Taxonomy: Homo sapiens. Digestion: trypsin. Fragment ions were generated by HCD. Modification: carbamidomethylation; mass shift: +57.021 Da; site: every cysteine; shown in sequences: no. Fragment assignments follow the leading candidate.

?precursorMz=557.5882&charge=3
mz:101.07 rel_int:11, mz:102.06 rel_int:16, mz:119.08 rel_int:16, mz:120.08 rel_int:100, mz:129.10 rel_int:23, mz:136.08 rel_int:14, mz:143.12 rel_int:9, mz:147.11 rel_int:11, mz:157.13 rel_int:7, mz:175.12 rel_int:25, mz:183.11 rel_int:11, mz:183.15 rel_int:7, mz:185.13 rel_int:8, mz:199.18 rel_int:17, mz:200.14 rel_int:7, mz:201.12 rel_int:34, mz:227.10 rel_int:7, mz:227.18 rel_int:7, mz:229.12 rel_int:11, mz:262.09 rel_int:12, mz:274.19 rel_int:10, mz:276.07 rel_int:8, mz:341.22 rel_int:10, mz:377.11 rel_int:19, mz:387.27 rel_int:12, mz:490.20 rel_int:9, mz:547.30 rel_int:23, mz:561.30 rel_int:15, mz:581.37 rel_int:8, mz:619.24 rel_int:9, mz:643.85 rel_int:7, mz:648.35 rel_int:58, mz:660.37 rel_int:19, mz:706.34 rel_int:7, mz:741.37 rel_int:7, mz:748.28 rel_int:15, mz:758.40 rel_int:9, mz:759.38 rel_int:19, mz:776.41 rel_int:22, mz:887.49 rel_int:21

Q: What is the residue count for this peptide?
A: The peptide has 13 residues.

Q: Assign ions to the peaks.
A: 175.12 = y1; 274.19 = y2; 387.27 = y3; 547.30 = y4; 648.35 = y5; 776.41 = y6; 262.09 = b2; 377.11 = b3; 490.20 = b4; 619.24 = b5; 748.28 = b6; 758.40 = y6-H2O; 759.38 = y6-NH3; 201.12 = int(DL-CO); 229.12 = int(DL); 276.07 = int(CD); 101.07 = imm(Q); 102.06 = imm(E); 120.08 = imm(F)

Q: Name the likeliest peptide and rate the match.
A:
1) TCDLEEFQTCLVR | 99%

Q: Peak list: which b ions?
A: b2, b3, b4, b5 and b6.

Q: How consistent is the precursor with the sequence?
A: Compared with the calculated m/z (557.5886), the error amounts to -0.7 ppm.

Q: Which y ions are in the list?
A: y1, y2, y3, y4, y5 and y6.

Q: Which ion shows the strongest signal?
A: m/z 120.08 is labelled imm(F), which refers to the immonium ion of phenylalanine.